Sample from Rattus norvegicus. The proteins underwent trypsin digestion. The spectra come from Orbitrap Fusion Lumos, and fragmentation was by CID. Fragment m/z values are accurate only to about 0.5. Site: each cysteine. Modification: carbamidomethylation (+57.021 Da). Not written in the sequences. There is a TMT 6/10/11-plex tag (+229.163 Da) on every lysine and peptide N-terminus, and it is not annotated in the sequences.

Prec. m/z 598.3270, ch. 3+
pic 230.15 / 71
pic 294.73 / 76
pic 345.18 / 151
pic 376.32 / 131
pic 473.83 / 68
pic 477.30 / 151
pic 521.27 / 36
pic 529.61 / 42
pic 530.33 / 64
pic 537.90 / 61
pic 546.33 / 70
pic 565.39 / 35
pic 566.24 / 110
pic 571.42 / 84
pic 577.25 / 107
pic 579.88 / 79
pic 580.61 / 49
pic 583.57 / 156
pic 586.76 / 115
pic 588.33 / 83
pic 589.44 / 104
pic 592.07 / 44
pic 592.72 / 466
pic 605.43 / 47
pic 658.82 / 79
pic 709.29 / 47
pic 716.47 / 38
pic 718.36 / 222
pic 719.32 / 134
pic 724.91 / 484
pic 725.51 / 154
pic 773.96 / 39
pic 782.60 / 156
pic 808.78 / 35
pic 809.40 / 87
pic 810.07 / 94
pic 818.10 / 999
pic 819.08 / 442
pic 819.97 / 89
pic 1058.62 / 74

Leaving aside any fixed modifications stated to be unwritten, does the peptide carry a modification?
No modification to report.

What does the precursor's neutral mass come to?
First m/z − 1.00728, then × 3: 1791.959 Da.

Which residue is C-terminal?
K = lysine.

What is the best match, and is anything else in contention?
DSRFPNQNQTK
Probability: 99%
Lower-ranked matches: -

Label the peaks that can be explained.
y1 (376.32), y2 (477.30), y3 (605.43), y7 (1058.62), y10^2 (724.91), b1 (345.18), b3 (588.33), b3^2 (294.73), b6^2 (473.83), b7^2 (537.90), b9^2 (658.82), b10^2 (709.29), b4-17 (718.36), p-18^3 (592.72)

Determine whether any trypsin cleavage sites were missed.
After R3; 1 in total.